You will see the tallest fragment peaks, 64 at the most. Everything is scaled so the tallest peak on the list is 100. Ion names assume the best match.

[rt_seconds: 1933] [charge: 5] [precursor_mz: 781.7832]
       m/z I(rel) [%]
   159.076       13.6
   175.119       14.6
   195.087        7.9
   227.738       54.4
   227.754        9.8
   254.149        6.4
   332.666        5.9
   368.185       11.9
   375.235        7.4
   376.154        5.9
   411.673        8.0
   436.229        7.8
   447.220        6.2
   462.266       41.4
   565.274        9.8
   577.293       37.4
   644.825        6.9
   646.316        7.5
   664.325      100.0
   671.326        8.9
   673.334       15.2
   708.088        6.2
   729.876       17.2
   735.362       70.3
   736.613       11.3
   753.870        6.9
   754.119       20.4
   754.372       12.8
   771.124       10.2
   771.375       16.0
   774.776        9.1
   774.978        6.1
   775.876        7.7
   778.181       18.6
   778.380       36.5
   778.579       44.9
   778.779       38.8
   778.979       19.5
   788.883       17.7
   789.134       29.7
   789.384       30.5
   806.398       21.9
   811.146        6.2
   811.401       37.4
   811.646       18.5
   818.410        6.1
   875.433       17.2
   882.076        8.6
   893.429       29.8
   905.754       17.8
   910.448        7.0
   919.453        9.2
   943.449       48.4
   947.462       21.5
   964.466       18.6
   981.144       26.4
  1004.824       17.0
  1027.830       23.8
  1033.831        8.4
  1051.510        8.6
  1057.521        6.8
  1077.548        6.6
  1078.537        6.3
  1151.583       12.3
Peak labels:
internal AS: 159.076
y1: 175.119
internal GH: 195.087
internal GPV: 254.149
y6++: 332.666
y7++: 368.185
y3: 375.235
b4: 436.229
y9++: 447.220
y4: 462.266
b5: 565.274
y5: 577.293
b12++: 644.825
y6-H2O: 646.316
y6: 664.325
y20+++: 671.326
b13++: 673.334
b14++: 729.876
y7: 735.362
precursor-H2O^5: 778.181
precursor-NH3^5: 778.380
precursor-NH3^5 M+1: 778.579
precursor-NH3^5 M+2: 778.779
precursor-NH3^5 M+3: 778.979
y8: 806.398
b15++: 811.401
b8: 818.410
b16++: 875.433
b25+++: 882.076
y9: 893.429
b26+++: 905.754
b17-NH3++: 910.448
b27+++: 943.449
b18++: 947.462
y10: 964.466
b28+++: 981.144
b29+++: 1004.824
b30+++: 1033.831
b31+++: 1057.521
y11: 1077.548
b11: 1151.583
Top hit: LQGHEGPVYAVHGIYQSGPSDGEQHALIASAASDSTVR, 0.99
Theoretical neutral mass: 3903.8776 Da
Precursor mass error: +0.5 ppm
Bond coverage: 22 of 37
Order not fixed by the main ion series: L1-H4, G6-V8, Y9-V11, S17-G18, P19-H25, T36-V37

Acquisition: Protease used: trypsin. Fragmentation mode: HCD.